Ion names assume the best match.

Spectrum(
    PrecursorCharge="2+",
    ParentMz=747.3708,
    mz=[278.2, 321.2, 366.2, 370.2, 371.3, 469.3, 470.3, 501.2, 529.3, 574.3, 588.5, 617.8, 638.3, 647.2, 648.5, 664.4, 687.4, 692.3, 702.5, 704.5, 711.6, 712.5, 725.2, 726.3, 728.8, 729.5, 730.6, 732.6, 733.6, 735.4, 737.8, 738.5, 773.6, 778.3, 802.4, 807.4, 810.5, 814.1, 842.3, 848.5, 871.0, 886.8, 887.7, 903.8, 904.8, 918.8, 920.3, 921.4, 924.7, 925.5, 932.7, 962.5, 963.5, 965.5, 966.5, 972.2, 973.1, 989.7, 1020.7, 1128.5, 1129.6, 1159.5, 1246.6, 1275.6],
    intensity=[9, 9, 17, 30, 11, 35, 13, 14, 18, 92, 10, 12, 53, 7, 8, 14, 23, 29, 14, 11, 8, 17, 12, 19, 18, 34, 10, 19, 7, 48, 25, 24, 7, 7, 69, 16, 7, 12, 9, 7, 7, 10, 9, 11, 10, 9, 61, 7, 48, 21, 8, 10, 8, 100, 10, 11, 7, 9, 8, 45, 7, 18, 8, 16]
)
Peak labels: 574.3 [y(6)]; 687.4 [y(7) +I]; 802.4 [y(8) +D]; 965.5 [y(9) +Y]; 1128.5 [y(10) +Y]; 1275.6 [y(11) +F]; 638.3 [y(11)^2]; 366.2 [b(3) +AFF]; 529.3 [b(4) +Y]; 692.3 [b(5) +Y]; 807.4 [b(6) +D]; 920.3 [b(7) +I]; 1159.5 [b(10) +PAA]; 1246.6 [b(11) +S]; 501.2 [a(4)]; 664.4 [a(5)]; 738.5 [precursor-H2O^2]; 921.4 [b(7) isotope]; 966.5 [y(9) isotope]; 1129.6 [y(10) isotope]
Putative peptide: AFFYYDIPAASTK (very high)
Modified residues: none; Chemical formula: C73H100N14O20; Intensity explained: 51%; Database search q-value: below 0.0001; Neutral mass: 1492.727 Da; Stretches of unproven order: A1-F2, P8-A10, T12-K13

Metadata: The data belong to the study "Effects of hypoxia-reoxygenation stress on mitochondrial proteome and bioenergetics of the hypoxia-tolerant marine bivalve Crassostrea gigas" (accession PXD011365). The sample derives from Magallana gigas. Sample conditions: material: gill mitochondria; extract: phosphoprotein-enriched mitochondrial proteins. Proteolysis was carried out with trypsin. Fragment tolerance: 0.5 m/z.